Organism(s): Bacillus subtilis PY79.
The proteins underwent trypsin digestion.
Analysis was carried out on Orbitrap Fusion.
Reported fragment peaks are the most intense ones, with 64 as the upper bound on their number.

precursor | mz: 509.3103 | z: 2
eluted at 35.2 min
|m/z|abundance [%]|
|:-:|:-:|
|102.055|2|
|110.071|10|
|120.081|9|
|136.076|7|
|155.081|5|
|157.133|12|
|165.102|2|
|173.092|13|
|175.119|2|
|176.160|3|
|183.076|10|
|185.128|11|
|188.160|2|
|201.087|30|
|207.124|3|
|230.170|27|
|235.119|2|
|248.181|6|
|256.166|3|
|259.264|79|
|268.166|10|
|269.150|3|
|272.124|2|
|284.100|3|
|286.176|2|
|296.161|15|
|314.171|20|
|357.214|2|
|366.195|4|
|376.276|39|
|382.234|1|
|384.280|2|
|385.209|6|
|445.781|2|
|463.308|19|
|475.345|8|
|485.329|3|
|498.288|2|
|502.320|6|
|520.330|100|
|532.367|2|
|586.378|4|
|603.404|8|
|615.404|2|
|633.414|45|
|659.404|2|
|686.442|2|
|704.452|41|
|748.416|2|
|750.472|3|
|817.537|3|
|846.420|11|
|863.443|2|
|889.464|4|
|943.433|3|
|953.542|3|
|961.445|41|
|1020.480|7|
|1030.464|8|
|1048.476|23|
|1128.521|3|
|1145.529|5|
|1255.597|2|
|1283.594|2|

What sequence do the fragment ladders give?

Precursor m/z 509.3103, charge 2+, neutral mass 1016.606 Da.

y ions in order from the C-terminus, measured from water plus a proton (19.018):
y1 376.276: +357.258 = K(+229.16)
y2 463.308: +87.032 = S
y3 520.330: +57.022 = G
y4 633.414: +113.084 = L/I
y5 704.452: +71.038 = A
y6 817.537: +113.085 = L/I
Between the last y ion and the whole peptide (MH+): 200.08 = possibly A + E (order not shown)

Beginning at a proton (1.007), read the b ions from the N-terminus:
b2 201.087: +200.080 = possibly A + E (order not shown)
b3 314.171: +113.084 = L/I
b4 385.209: +71.038 = A
b5 498.288: +113.079 = L/I
Delta (MH+ - H2O - last b): 501.31 = residues left unassigned

From these steps alone: [200.080 Da]LALGSK[TMT6plex]. L = Leu or Ile.

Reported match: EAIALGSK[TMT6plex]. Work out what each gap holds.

EA accounts for the 200.080 gap (calc. 200.080).
Its calculated mass is 1016.607 Da, and the precursor gives 1016.606.

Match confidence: 0.99
Fragment ions: a1 at 102.055, internal-AI-CO at 157.133, a2 at 173.092, b2-H2O at 183.076, internal-AI at 185.128, b2 at 201.087, intact tag at 230.170, internal-AIA at 256.166, a3 at 286.176, b3-H2O at 296.161, b3 at 314.171, a4 at 357.214, y1 at 376.276, b4 at 385.209, y2 at 463.308, b5 at 498.288, y3-H2O at 502.320, y3 at 520.330, y4-H2O at 615.404, y4 at 633.414, y5-H2O at 686.442, y5 at 704.452, y6 at 817.537